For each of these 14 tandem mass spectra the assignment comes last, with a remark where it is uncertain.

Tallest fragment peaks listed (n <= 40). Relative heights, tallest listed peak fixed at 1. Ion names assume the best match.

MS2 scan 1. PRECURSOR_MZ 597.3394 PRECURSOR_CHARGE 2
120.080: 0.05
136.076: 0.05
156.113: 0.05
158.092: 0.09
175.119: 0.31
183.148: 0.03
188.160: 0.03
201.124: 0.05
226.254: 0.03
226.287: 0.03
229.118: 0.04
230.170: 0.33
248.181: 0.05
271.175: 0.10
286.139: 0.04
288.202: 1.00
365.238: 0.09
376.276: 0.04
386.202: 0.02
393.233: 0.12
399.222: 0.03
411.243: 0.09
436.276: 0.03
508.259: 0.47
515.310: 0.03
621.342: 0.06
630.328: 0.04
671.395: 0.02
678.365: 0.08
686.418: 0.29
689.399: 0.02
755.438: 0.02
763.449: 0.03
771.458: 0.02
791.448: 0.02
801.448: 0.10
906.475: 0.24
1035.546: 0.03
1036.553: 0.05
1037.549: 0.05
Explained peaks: no assignments
Suggested sequence: none found

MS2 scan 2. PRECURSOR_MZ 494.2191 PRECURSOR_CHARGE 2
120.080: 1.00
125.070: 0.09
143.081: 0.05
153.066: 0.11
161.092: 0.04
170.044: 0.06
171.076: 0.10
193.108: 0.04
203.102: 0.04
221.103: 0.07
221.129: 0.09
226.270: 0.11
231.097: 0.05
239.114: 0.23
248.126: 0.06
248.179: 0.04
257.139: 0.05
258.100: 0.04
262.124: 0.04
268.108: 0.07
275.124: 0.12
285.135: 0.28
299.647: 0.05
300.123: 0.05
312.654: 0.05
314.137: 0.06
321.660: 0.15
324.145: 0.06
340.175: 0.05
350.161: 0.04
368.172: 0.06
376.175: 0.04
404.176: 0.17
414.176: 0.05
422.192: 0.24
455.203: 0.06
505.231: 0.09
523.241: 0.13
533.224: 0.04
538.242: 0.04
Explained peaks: no assignments
Suggested sequence: none found

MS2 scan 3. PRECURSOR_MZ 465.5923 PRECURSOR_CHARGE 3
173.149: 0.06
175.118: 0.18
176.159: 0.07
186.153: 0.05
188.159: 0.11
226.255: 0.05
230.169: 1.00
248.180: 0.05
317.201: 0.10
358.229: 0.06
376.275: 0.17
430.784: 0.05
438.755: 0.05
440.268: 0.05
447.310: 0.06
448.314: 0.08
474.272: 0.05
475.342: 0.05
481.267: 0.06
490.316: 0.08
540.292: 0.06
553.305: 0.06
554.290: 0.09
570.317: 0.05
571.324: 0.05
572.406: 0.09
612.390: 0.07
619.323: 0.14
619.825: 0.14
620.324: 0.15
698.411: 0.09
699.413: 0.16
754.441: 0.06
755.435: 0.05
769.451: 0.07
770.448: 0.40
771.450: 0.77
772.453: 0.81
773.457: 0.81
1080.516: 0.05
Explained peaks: y1 175.12, tag ion 230.17, b3^2 438.76, b4^2 474.27, b5^2 554.29
Suggested sequence: (tmt)-K(tmt)C(cam)EAC(cam)LR - 0.70

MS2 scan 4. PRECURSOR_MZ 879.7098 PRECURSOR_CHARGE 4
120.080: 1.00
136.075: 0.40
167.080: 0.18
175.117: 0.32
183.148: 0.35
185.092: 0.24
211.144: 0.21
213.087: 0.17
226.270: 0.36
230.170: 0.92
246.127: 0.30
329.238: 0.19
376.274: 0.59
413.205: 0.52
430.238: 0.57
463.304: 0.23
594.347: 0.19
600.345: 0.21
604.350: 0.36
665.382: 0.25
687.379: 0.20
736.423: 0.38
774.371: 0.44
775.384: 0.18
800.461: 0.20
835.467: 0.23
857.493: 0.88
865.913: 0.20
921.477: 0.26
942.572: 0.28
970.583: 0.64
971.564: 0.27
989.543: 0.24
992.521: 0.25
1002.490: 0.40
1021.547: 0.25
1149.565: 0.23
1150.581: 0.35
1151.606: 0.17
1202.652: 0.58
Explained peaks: imm F 120.08, y1 175.12, tag ion 230.17, b1 329.24, int PSID 413.21, y4 430.24, y6 600.35, b4 604.35, y7 687.38, b6 800.46, b7 857.49, y9 921.48, b8 970.58, y10 992.52, y12 1202.65
Suggested sequence: (tmt)-VSTSPVGLPSIDPSGSSPSSSSAPLASFSGIPGTR - 0.90

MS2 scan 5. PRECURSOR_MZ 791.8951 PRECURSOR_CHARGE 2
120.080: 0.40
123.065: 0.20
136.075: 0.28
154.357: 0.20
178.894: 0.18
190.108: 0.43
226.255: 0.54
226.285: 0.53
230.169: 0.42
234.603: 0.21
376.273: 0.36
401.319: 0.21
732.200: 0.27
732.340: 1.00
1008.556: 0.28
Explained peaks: no assignments
Suggested sequence: not identified

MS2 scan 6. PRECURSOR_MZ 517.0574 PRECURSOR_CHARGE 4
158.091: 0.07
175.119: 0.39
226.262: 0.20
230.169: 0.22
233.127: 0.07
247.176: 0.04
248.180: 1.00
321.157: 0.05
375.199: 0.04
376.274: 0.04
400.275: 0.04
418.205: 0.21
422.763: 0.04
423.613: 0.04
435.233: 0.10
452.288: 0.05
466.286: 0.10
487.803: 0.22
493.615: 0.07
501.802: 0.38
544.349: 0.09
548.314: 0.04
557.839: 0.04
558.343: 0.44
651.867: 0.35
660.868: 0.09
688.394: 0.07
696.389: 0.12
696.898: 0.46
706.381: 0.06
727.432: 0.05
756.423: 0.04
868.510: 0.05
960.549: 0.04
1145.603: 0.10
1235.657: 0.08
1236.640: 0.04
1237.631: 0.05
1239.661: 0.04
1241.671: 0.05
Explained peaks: no assignments
Suggested sequence: not identified

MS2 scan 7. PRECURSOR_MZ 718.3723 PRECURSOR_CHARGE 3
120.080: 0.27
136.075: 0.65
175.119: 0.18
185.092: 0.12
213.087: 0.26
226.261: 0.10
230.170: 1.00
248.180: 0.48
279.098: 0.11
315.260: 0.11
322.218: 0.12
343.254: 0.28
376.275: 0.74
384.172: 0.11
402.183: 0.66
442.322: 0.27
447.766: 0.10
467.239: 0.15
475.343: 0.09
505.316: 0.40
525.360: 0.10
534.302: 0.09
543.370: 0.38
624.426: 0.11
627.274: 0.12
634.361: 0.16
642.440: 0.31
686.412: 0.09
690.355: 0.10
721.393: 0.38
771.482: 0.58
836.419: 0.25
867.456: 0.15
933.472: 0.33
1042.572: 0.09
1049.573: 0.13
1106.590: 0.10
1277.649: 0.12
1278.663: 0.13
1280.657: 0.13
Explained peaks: no assignments
Suggested sequence: no peptide assigned

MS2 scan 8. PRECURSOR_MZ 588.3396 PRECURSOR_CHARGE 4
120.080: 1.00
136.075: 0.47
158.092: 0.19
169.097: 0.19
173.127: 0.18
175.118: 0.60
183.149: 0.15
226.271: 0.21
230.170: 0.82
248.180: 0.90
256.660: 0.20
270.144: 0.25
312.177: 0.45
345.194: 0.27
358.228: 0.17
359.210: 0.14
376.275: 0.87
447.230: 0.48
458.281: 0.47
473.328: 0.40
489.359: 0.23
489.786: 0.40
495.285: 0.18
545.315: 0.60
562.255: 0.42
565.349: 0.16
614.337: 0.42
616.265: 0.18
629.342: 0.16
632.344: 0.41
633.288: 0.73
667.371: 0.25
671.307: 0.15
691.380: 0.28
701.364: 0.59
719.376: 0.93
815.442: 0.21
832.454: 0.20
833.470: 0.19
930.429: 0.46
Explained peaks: no assignments
Suggested sequence: no peptide assigned

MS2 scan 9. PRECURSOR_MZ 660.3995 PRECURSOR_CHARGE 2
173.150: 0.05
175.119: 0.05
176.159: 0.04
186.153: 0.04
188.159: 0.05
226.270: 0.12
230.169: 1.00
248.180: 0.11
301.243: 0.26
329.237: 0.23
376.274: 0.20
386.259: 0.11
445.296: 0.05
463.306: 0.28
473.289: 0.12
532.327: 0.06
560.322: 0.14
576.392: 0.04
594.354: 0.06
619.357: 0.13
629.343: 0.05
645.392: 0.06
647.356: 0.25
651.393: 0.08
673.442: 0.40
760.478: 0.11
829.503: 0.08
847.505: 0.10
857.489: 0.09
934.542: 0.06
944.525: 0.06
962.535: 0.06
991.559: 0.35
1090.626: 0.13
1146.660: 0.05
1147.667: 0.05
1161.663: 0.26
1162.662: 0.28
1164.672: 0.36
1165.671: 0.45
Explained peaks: no assignments
Suggested sequence: unassigned

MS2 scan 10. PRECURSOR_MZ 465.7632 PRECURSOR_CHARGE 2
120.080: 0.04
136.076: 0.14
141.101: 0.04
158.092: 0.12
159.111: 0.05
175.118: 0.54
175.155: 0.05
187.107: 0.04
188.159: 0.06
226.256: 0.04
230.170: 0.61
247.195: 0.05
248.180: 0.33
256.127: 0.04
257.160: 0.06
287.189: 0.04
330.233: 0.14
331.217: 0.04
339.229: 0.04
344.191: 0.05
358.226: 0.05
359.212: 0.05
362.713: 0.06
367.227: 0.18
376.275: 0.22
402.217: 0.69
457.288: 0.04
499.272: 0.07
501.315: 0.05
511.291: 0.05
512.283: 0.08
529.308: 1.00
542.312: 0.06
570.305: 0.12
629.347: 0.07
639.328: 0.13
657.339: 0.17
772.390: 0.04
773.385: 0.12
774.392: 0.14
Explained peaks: y1-17 158.09, int SV-28 159.11, y1 175.12, int SV 187.11, tag ion 230.17, int PAS 256.13, y2-17 257.16, b1 287.19, y3-17 344.19, b2 402.22, b3 499.27, y5-17 512.28, y5 529.31, a4 542.31, b4 570.31, a5 629.35, b5-18 639.33, b5 657.34
Suggested sequence: (tmt)-GDPASVR - 0.90

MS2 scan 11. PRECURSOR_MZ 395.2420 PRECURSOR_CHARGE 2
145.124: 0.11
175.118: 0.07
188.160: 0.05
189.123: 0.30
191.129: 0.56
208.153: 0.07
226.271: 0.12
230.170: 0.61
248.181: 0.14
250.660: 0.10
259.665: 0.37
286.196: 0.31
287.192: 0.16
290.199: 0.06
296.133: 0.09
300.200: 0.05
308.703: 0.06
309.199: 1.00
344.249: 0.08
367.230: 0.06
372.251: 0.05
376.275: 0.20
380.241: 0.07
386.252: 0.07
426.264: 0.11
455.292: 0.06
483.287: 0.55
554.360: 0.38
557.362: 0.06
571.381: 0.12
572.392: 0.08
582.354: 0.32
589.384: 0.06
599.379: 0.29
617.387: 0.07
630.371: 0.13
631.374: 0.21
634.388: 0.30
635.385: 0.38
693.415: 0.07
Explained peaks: no assignments
Suggested sequence: unidentified

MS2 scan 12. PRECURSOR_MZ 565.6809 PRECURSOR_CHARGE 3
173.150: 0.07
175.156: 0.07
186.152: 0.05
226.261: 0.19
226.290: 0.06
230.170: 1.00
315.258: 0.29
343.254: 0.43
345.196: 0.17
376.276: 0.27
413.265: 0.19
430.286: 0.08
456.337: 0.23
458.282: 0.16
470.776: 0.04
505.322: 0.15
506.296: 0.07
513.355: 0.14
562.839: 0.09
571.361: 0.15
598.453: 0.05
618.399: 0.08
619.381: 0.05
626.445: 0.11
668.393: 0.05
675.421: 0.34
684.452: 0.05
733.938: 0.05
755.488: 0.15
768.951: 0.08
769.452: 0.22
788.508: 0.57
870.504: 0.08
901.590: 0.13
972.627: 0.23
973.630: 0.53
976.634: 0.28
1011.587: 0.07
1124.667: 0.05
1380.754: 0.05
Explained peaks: tag ion 230.17, b1 345.20, y1 376.28, a2 430.29, b2 458.28, y5^2 562.84, b3 571.36, y6^2 619.38, y5 1124.67
Suggested sequence: (tmt)-DILK(tmt)DEFK(tmt) - 0.50

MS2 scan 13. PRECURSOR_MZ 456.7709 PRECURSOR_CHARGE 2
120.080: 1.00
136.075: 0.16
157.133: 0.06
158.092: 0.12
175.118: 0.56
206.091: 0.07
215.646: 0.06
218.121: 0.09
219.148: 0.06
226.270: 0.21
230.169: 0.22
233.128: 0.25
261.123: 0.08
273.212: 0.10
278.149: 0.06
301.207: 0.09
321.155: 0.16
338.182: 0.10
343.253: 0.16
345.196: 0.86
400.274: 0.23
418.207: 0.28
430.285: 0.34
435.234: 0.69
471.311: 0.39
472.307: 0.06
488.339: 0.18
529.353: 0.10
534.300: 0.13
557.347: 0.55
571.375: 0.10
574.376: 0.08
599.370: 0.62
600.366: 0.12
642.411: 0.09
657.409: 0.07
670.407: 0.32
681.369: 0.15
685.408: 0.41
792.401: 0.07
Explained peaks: no assignments
Suggested sequence: unassigned

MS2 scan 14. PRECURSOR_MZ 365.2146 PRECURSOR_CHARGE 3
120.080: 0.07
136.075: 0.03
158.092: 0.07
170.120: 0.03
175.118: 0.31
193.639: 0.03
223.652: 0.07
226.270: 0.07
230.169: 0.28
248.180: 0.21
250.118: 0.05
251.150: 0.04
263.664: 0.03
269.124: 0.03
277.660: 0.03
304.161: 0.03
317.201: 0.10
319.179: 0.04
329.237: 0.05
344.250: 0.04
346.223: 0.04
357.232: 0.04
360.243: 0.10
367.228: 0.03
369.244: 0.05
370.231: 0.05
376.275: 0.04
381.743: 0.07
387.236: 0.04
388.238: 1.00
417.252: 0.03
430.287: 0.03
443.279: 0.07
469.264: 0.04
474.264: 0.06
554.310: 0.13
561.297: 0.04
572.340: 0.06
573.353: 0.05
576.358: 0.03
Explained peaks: imm F 120.08, y1-17 158.09, y1 175.12, b1^2 193.64, tag ion 230.17, y2 304.16, y4 474.26, y5 561.30
Suggested sequence: (tmt)-RFSGLER - 0.95

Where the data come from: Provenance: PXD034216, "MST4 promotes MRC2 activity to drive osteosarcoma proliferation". Sample from Homo sapiens. Sample conditions: strain: SaOS-2; material: osteosarcoma cells; tmt mix: MST4 overexpression and empty vector control, three replicates each. Peptides were generated by digestion with trypsin. The peptide ions were fragmented by HCD; the mass spectrometer was Orbitrap Fusion.